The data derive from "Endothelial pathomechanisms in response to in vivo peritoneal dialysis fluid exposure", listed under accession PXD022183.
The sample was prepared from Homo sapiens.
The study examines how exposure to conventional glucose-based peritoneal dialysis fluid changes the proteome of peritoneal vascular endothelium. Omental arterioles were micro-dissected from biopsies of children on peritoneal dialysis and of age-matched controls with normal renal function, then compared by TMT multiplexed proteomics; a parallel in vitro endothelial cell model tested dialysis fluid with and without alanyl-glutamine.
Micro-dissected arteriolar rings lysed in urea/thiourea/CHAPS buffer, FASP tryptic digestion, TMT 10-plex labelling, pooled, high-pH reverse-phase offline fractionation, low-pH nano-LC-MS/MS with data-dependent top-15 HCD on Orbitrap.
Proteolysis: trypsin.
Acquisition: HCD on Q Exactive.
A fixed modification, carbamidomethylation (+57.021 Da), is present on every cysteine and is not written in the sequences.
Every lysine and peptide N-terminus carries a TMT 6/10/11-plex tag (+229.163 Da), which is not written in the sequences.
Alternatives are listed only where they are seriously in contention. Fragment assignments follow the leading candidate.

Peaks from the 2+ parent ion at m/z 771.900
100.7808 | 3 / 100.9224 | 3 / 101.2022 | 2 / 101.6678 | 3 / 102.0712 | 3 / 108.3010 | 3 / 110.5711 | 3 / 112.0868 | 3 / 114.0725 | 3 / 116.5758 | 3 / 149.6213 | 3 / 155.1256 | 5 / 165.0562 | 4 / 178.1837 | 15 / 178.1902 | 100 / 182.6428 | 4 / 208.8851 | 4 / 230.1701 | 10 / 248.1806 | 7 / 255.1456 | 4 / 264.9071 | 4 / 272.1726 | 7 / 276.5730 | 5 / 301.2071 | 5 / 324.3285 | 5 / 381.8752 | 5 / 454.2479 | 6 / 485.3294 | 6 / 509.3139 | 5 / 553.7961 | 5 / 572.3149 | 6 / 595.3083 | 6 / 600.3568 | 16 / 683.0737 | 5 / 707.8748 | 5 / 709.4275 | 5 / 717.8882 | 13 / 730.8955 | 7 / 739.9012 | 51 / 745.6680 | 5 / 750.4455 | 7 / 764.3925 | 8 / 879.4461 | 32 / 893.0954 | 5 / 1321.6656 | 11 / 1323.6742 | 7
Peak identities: {"Imm-R-NH3": 112.0868, "cleaved tag": 230.1701, "y2-NH3": 255.1456, "y2": 272.1726, "b1": 301.2071, "b3": 485.3294, "y5": 572.3149, "b4": 600.3568, "parent-CH4SO^2": 739.9012, "y8-CH4SO": 879.4461}
Top hit: ALADHSM(ox)AQTPR
ID confidence: probable
Alternatives: n/a
Calculated mass: 1541.7823 Da
Matched intensity: 33%
Backbone bonds with an ion: 5 of 11
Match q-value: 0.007
From protein: Signal recognition particle receptor subunit alpha (SRPRA, P08240)
Measured neutral mass: 1541.785 Da
Order not fixed by the main ion series: L2-A3, H5-M7, A8-T10, P11-R12